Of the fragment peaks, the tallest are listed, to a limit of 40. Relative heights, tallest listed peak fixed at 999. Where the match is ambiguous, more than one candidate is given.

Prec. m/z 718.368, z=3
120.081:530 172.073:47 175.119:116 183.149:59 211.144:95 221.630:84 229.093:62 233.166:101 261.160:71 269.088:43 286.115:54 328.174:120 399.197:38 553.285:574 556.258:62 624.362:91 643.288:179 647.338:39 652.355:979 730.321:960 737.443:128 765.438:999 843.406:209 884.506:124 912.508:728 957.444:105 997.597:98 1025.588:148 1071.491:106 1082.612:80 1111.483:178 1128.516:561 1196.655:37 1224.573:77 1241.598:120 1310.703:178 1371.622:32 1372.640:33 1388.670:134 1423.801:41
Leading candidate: RGNPQVIFIGNNISSSYMR, 99%
Formula: C93H149N29O28S
Calculated monoisotopic mass: 2152.0848 Da
Explained intensity: 94%
Cleavages seen: 13 of 18
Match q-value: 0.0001
Organism: Bacillus subtilis
Fragment ions: [(120.081, "imm(F)"), (172.073, "GN internal"), (175.119, "y1"), (229.093, "NN internal"), (233.166, "IF-CO internal"), (261.160, "IF internal"), (286.115, "GNN internal"), (328.174, "b3"), (399.197, "IGNN internal"), (553.285, "b5"), (556.258, "y4"), (624.362, "a6"), (643.288, "y5"), (647.338, "b12-NH3++"), (652.355, "b6"), (730.321, "y6"), (737.443, "a7"), (765.438, "b7"), (843.406, "y7"), (912.508, "b8"), (957.444, "y8"), (997.597, "a9"), (1025.588, "b9"), (1071.491, "y9"), (1082.612, "b10"), (1111.483, "y10-NH3"), (1128.516, "y10"), (1196.655, "b11"), (1224.573, "y11-NH3"), (1241.598, "y11"), (1310.703, "b12"), (1388.670, "y12")]

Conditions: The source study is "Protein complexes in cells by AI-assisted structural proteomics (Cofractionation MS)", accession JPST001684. The sample material stems from Bacillus subtilis subsp. subtilis str. 168. Experimental condition: strain: 168. Peptides were generated by digestion with trypsin. Mass spectrometer used: Q Exactive.